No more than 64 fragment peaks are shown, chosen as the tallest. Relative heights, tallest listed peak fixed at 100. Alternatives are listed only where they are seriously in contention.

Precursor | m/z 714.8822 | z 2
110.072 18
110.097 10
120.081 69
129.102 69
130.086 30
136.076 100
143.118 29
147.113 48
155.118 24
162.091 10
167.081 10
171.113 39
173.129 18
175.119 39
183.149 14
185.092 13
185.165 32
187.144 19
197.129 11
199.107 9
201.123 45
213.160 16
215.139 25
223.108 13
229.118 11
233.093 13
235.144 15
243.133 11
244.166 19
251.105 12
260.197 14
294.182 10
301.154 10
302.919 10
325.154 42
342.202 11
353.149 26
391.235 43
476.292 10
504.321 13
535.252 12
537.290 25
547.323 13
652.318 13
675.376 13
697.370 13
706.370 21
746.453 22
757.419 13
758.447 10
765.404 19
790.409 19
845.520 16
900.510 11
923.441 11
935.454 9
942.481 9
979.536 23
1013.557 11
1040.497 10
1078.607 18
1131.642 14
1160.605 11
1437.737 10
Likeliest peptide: [Delta:H(2)C(2)]-KNFATSLYSMIK
Posterior probability: 0.50
Other possibilities: something unlisted, 0.50
What each peak is:
120.081	imm(F)
129.102	y1-H2O
130.086	y1-NH3
136.076	imm(Y)
147.113	y1
155.118	b1
260.197	y2
391.235	y3
706.370	p-NH3^2
942.481	y8
1160.605	y10

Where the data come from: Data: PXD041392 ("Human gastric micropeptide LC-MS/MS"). Organism: Homo sapiens. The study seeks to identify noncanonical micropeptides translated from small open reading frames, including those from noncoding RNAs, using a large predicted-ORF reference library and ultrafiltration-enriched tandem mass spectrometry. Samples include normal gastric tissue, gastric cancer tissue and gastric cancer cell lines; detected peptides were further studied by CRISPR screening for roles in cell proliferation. Experimental condition: extract: 3-10 kDa ultrafiltration fraction. For digestion, trypsin was used. Fragmentation by HCD; spectra measured on Orbitrap Fusion Lumos.